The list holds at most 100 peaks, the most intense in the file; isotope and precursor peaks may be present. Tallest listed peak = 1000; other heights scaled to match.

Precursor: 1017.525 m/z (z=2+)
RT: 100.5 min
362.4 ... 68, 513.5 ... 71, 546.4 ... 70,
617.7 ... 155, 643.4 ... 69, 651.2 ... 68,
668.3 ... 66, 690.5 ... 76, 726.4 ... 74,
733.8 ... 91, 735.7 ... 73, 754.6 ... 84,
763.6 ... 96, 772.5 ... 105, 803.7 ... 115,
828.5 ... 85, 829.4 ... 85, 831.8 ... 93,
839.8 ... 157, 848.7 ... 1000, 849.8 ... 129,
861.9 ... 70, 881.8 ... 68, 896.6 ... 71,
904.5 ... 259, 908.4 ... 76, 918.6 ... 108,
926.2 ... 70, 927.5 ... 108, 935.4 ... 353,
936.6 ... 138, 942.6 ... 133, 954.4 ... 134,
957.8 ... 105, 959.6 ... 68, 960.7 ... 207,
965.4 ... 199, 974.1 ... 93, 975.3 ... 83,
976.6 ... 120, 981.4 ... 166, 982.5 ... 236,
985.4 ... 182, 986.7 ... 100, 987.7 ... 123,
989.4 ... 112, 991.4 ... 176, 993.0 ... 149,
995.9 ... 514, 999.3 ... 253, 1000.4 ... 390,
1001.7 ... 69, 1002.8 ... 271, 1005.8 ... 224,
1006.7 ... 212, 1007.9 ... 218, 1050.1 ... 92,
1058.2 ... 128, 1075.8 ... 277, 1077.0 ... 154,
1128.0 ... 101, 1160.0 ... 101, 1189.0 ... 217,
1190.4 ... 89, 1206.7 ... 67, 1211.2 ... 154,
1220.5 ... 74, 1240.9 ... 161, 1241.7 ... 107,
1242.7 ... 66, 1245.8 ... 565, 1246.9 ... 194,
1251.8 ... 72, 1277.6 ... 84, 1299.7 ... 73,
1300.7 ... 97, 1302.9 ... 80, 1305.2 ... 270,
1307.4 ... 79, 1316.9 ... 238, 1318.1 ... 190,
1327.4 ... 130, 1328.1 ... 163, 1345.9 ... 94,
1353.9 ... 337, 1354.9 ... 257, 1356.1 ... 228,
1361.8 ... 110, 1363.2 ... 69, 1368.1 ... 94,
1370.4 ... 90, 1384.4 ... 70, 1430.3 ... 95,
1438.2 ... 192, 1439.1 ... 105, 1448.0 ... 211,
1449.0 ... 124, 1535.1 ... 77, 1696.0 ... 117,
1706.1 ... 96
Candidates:
  NLTEEMAGLDETIAK(cam)LTK (about even)
  NLTEEMAGLDETIAKLTK(cam) (less likely)
Too few site-determining ions to place the modification firmly.
Observed mass: 2033.035 Da
Fragment annotation for the first candidate:
ion	m/z
y4	546.4
y5	617.7
a6	690.5
b7-NH3	772.5
b8-H2O	828.5
y7	831.8
b9-NH3	942.6
b9	959.6
y8	960.7
y9	1075.8
y11	1245.8
y11 13C	1246.9
y12	1316.9
y12 13C	1318.1
y13	1448.0
y13 13C	1449.0
y15	1706.1

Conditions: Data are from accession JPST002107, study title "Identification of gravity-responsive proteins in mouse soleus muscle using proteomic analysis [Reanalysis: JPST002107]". organism=Mus musculus. Sample conditions: strain: C57BL/6J; material: soleus muscle; treatment: hindlimb unloading. The sample was digested using trypsin. The instrument was LTQ Orbitrap Elite. Fragment m/z values are accurate only to about 0.5.